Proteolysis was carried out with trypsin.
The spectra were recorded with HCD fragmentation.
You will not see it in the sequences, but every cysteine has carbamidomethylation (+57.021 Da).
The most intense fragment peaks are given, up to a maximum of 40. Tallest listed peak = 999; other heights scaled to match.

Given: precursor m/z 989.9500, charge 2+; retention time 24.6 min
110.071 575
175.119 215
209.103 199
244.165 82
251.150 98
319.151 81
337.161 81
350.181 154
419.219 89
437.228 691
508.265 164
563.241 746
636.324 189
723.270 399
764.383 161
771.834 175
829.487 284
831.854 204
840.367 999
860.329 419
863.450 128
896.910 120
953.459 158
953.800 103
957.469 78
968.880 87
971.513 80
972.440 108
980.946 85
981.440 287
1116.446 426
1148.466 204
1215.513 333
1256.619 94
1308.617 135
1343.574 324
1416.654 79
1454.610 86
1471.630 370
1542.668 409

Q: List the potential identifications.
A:
1. WLHAQQVQQHCPMCR (confident)

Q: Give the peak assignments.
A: 840.367 -> y13 2+ | 563.241 -> y4 | 437.228 -> b3 | 110.071 -> immonium H | 1116.446 -> y8 | 860.329 -> y6 | 1542.668 -> y12 | 723.270 -> y5 | 1471.630 -> y11 | 1215.513 -> y9 | 1343.574 -> y10 | 981.440 -> precursor-NH3 2+ | 175.119 -> y1 | 831.854 -> y13-NH3 2+ | 209.103 -> HA internal | 636.324 -> b5 | 771.834 -> y12 2+ | 508.265 -> b4 | 764.383 -> b6 | 863.450 -> b7 | 896.910 -> y14 2+ | 251.150 -> LH internal | 1256.619 -> b10 | 419.219 -> b3-H2O | 1454.610 -> y11-NH3 | 980.946 -> precursor-H2O 2+ | 337.161 -> HAQ internal | 1416.654 -> b11